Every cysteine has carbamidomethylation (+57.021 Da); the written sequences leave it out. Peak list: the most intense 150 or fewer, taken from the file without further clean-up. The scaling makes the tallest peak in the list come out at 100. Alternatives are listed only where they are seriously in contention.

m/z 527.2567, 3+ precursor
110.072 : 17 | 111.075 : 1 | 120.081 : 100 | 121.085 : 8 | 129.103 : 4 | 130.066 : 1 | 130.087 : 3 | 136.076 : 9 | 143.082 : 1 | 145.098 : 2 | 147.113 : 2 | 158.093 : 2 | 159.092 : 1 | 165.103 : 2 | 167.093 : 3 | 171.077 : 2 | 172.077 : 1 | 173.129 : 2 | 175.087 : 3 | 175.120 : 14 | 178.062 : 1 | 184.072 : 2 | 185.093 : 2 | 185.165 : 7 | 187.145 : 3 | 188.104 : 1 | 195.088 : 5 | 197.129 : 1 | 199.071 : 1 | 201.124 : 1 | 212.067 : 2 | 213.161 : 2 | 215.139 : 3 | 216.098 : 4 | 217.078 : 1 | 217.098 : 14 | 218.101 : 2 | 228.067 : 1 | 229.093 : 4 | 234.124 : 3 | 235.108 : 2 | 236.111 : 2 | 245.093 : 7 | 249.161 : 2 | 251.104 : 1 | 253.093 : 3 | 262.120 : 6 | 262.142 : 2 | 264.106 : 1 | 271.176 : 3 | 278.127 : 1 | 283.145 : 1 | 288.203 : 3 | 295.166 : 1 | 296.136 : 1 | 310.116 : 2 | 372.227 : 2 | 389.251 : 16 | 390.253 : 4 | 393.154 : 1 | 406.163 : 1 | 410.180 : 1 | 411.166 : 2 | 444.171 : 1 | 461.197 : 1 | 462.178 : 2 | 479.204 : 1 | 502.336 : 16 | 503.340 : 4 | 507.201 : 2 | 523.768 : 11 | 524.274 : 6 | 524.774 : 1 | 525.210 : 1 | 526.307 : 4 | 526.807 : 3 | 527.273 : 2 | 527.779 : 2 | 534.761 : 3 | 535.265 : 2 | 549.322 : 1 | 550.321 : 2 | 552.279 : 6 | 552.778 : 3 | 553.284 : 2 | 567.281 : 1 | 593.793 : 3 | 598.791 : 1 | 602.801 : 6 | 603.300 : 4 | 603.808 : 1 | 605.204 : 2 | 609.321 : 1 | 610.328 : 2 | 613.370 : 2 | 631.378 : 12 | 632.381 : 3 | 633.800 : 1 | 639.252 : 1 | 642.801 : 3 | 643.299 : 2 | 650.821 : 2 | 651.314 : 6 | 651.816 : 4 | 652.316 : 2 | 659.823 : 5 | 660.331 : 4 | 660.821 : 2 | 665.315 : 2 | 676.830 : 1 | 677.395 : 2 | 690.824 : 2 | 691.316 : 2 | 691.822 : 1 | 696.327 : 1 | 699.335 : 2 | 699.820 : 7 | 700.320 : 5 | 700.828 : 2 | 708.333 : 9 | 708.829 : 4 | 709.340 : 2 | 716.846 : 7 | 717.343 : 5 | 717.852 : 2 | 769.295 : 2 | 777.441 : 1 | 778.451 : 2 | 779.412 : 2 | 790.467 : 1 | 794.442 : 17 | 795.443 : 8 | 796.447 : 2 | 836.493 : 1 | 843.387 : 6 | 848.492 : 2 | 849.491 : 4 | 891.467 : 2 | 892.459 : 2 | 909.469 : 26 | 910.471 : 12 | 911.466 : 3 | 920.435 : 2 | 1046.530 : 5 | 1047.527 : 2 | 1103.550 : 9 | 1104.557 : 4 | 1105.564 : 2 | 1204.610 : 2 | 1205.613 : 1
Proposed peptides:
1. FNNTGHDYEITLR (very high)
Chemical formula: C69H102N20O23; Calculated mass: 1578.7427 Da; Error: +3.5 ppm; Matched intensity: 71%; Bond coverage: 12 of 12; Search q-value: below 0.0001; Measured neutral mass: 1578.748 Da
Peak labels:
175.12 → y1
288.20 → y2
389.25 → y3
502.34 → y4
631.38 → y5
794.44 → y6
909.47 → y7
1046.53 → y8
523.77 → y8 2+
1103.55 → y9
552.28 → y9 2+
602.80 → y10 2+
659.82 → y11 2+
716.85 → y12 2+
262.12 → b2
158.09 → y1-NH3
271.18 → y2-NH3
372.23 → y3-NH3
613.37 → y5-H2O
891.47 → y7-H2O
593.79 → y10-H2O 2+
650.82 → y11-H2O 2+
651.31 → y11-NH3 2+
708.33 → y12-NH3 2+
245.09 → b2-NH3
769.30 → b7-NH3
234.12 → a2
167.09 → GH-CO internal
187.15 → IT-CO internal
188.10 → NT-CO internal
195.09 → GH internal
197.13 → IT-H2O internal
215.14 → IT internal
216.10 → NT internal
229.09 → NN internal
253.09 → HD internal
278.13 → TGH-H2O internal
296.14 → TGH internal
310.12 → GHD internal
410.18 → NTGH internal
411.17 → TGHD internal
110.07 → immonium H
120.08 → immonium F
136.08 → immonium Y
111.08 → immonium H isotope
121.09 → immonium F isotope
390.25 → y3 isotope
503.34 → y4 isotope
524.27 → y8 2+ isotope
524.77 → y8 2+ 2nd isotope
552.78 → y9 2+ isotope
553.28 → y9 2+ 2nd isotope
603.30 → y10 2+ isotope
632.38 → y5 isotope
651.82 → y11-NH3 2+ isotope
652.32 → y11-NH3 2+ 2nd isotope
660.33 → y11 2+ isotope
708.83 → y12-NH3 2+ isotope
717.34 → y12 2+ isotope
795.44 → y6 isotope
796.45 → y6 2nd isotope
910.47 → y7 isotope
1047.53 → y8 isotope
1104.56 → y9 isotope
1105.56 → y9 2nd isotope

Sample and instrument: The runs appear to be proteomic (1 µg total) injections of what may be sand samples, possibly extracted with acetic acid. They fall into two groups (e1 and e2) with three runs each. The proteins were cleaved with trypsin. Fragmentation was done with HCD.